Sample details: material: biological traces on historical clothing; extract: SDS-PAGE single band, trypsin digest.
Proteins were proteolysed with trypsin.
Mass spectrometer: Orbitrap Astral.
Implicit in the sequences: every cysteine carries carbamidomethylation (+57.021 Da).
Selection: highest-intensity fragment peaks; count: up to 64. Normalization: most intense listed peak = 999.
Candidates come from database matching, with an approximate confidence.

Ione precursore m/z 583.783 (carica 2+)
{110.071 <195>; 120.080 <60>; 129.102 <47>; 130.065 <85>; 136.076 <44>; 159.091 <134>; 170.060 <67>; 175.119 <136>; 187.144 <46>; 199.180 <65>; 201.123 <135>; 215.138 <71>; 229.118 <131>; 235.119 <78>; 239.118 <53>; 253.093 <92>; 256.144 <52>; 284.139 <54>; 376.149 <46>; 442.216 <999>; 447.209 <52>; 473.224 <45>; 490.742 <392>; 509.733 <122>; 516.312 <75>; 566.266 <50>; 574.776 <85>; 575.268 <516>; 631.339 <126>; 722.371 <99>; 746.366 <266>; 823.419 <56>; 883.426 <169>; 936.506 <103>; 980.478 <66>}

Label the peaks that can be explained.
175.119: y1+ +R | 516.312: y4+ +LVE | 631.339: y5+ +D | 746.366: y6+ +D | 883.426: y7+ +H | 442.216: y7++ | 980.478: y8+ +P | 490.742: y8++ | 284.139: b2+ +WP | 256.144: a2+ | 574.776: p-H2O++ | 575.268: p-NH3++ | 201.123: DL-CO internal | 229.118: DL internal | 235.119: PH internal | 253.093: HD internal | 110.071: Imm-H | 159.091: Imm-W

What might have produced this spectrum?
WPHDDLVER
Certainty: near certain, 99%

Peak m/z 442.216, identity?
What appears at m/z 442.216 is y7++, namely the last 7 residues (HDDLVER), charge 2+.

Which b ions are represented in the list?
b2.

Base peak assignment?
Identity of m/z 442.216: y7++ - the last 7 residues (HDDLVER), charge 2+.